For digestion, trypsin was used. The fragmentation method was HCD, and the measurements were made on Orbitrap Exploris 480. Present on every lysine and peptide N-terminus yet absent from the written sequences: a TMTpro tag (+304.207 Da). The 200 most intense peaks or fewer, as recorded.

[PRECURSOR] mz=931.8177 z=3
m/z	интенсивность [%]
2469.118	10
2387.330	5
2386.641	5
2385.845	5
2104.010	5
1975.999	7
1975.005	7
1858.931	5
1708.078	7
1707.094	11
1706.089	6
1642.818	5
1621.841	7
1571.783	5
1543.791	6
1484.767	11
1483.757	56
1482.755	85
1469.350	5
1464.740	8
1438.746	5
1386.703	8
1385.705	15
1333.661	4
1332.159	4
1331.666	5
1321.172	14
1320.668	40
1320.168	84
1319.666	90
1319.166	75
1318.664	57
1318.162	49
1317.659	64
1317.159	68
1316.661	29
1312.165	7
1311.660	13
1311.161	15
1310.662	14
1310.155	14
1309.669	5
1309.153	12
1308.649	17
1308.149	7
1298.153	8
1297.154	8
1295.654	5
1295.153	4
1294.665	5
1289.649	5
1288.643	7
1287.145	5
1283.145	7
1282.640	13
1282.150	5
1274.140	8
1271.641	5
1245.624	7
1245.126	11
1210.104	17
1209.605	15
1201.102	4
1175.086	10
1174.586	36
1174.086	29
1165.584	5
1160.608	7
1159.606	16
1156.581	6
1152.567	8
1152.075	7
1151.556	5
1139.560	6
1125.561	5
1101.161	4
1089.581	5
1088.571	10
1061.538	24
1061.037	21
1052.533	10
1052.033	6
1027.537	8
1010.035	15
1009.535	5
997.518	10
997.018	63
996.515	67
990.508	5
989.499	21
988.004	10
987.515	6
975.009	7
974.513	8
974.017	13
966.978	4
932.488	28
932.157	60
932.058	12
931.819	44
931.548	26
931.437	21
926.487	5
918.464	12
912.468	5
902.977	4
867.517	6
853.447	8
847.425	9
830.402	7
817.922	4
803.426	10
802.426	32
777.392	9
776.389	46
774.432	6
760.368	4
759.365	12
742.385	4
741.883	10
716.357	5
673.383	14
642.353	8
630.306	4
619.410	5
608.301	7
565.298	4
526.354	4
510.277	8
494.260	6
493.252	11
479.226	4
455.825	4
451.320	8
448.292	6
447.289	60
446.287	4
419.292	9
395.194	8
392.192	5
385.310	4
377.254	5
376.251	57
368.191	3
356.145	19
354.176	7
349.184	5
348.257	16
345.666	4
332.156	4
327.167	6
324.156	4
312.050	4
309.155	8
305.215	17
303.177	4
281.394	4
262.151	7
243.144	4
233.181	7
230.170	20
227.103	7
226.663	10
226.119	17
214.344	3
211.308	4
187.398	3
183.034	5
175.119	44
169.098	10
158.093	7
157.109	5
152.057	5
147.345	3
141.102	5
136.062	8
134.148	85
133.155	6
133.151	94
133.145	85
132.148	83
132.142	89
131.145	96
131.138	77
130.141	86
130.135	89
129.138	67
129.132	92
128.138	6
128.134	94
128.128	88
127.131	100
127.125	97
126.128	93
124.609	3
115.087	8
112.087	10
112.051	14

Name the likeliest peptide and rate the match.
AAPEEPQQRPPEAVAAAPAGTTSSR
Confidence: 99%
Also possible: none in contention

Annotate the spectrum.
reporter at 127.131, reporter at 127.125, reporter at 131.145, reporter at 128.134, reporter at 133.151, reporter at 126.128, reporter at 129.132, reporter at 130.135, reporter at 132.142, reporter at 128.128, reporter at 130.141, y16 at 1482.755, reporter at 134.148, reporter at 133.145, reporter at 132.148, reporter at 131.138, y20²⁺ at 996.515, reporter at 129.138, y20²⁺ M+1 at 997.018, b2 at 447.289, precursor³⁺ M+1 at 932.157, b1 at 376.251, y16 M+1 at 1483.757, y8 at 776.389, y1 at 175.119, precursor³⁺ at 931.819, y23²⁺ M+1 at 1174.586, b5 at 802.426, y23²⁺ at 1174.086, precursor³⁺ M+2 at 932.488, y21²⁺ M+1 at 1061.538, y11 at 989.499, y21²⁺ at 1061.037, int. PEE at 356.145, y24²⁺ M+1 at 1210.104, int. PQ at 226.119, whole tag at 305.215, y13 at 1159.606, a1 at 348.257, y24²⁺ at 1209.605, y15 at 1385.705, b4 at 673.383, b16²⁺ at 974.017, y10 at 918.464, y8-NH3 at 759.365, y16 M+2 at 1484.767, y12 at 1088.571, y16²⁺ at 741.883, y21-NH3²⁺ at 1052.533, y23²⁺ M+2 at 1175.086, y20²⁺ M+2 at 997.518, int. AP at 169.098, y20-NH3²⁺ at 988.004, b5 M+1 at 803.426, R-NH3 immonium at 112.087, y9 at 847.425, y8 M+1 at 777.392, a2 at 419.292, y16-H2O at 1464.740, b13²⁺ at 853.447, b16²⁺ M+1 at 974.513, int. PPEA at 395.194, b7 at 1027.537, int. PQQR at 510.277, y15 M+1 at 1386.703, y1-NH3 at 158.093, y6 at 608.301, y2 at 262.151, int. PE at 227.103, y14 at 1288.643, y17-NH3 at 1621.841, y9-NH3 at 830.402, y20-NH3 at 1975.005, y20-NH3 M+1 at 1975.999, b16²⁺ M+2 at 975.009, y13 M+1 at 1160.608, int. PQQ at 354.176, reporter at 133.155, y21-H2O²⁺ at 1052.033, int. PPEAV at 494.260, a5 at 774.432, y20-H2O²⁺ at 987.515, reporter at 128.138, b2 M+1 at 448.292, int. PAGT at 327.167, b1 M+1 at 377.254, y14 M+1 at 1289.649, b17²⁺ at 1009.535, y3 at 349.184, int. AP-CO at 141.102, y22²⁺ at 1125.561, y1-H2O at 157.109, y12 M+1 at 1089.581, b9-NH3 at 1294.665, y11 M+1 at 990.508, b14²⁺ at 902.977, y3-NH3 at 332.156, int. PPE at 324.156, y8-NH3 M+1 at 760.368, int. PPEAVA at 565.298, b12²⁺ at 817.922, y16²⁺ M+1 at 742.385

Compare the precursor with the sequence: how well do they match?
The calculated m/z comes out at 931.8199, for an error of -2.3 ppm.